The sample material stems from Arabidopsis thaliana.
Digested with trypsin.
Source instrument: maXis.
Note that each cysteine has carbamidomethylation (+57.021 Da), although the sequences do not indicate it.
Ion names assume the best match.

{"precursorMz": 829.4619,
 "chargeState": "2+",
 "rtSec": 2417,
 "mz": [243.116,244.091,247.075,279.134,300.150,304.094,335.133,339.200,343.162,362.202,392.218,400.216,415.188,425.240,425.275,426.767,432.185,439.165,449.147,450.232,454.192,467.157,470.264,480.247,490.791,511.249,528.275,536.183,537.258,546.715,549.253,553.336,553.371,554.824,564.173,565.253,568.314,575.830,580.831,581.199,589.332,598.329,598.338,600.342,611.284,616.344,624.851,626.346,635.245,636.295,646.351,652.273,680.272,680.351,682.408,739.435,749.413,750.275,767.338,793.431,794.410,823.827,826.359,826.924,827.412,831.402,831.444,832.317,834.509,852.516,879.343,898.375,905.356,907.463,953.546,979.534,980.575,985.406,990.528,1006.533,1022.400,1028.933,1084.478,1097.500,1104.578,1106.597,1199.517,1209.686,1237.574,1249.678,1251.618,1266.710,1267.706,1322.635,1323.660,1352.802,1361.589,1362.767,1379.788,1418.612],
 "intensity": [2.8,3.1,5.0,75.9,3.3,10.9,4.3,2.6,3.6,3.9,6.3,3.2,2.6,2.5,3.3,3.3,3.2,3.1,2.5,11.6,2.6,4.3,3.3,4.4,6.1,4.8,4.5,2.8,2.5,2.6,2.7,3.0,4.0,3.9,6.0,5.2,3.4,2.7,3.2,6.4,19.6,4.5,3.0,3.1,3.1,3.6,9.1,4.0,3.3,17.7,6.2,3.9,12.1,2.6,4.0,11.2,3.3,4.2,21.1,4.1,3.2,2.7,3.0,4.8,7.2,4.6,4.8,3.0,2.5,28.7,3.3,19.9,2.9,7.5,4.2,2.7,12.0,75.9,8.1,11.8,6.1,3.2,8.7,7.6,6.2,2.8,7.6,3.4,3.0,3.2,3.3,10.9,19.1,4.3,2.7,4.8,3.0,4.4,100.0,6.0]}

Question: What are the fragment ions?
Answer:
279.13 y2 +PY
392.22 y3 +I
626.35 b6
739.44 b7 +L
852.52 b8 +I
426.77 b8(2+)
980.58 b9 +Q
490.79 b9(2+)
554.82 b10(2+) +Q
598.34 b11(2+) +S
1266.71 b12 +A
1379.79 b13 +I
834.51 b8-H2O
589.33 b11-H2O(2+)
1249.68 b12-NH3
624.85 b12-H2O(2+)
1362.77 b13-NH3
400.22 internal QSAI
425.28 internal PTLI
553.34 internal PTLIQ

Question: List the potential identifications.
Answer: GIEKPTLIQQSAIPY (secure, 99%)

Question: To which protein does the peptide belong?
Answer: DEAD-box ATP-dependent RNA helicase 16 (RH16, Q9SW44), residues 65 to 79 (other genes whose proteins hold it: 2).

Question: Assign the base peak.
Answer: The identity of the m/z 1379.788 peak is b13: the first 13 residues (GIEKPTLIQQSAI), charge 1+.

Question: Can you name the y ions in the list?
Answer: y2 and y3.